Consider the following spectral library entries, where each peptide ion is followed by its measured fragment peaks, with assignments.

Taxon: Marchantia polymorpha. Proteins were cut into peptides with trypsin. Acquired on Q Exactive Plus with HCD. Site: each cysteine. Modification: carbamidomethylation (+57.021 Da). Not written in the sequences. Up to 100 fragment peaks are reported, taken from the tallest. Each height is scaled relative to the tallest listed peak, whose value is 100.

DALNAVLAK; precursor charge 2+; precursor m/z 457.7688
120.081 <4>
129.102 <7> y1-H2O
130.086 <6> y1-NH3
141.066 <6>
143.118 <2> int(AV-CO)
147.112 <10> y1
157.133 <4> int(AL-CO)
159.076 <44> a2
159.089 <2>
169.060 <2> b2-H2O
171.111 <1> int(AV)
175.119 <2>
183.112 <2>
185.128 <2> int(AL)
186.087 <3> int(NA)
187.071 <31> b2
187.088 <1>
187.106 <2>
200.139 <3> y2-H2O
205.096 <4>
213.159 <1> int(VL)
215.102 <2>
218.149 <13> y2
228.133 <5> int(LN)
254.150 <4>
255.133 <2>
257.160 <2>
272.160 <2> a3
282.144 <1> b3-H2O
284.195 <2> int(AVL)
285.155 <12> int(NAV)
299.170 <5> int(ALN)
300.154 <3> b3
302.149 <100>
331.193 <1>
331.233 <18> y3
353.216 <2>
364.736 <2> y7++
370.204 <1> int(ALNA)
370.246 <1>
381.212 <3>
398.239 <8> int(LNAV)
412.257 <1>
414.197 <1> b4
424.254 <1>
430.301 <8> y4
452.253 <1>
469.275 <3>
485.233 <2> b5
501.338 <16> y5
598.355 <5> y6-NH3
615.380 <38> y6
626.351 <2>
637.339 <1>
711.440 <2> y7-NH3
728.463 <22> y7
739.441 <2>
809.483 <3>
810.473 <1>
Confidence: 0.99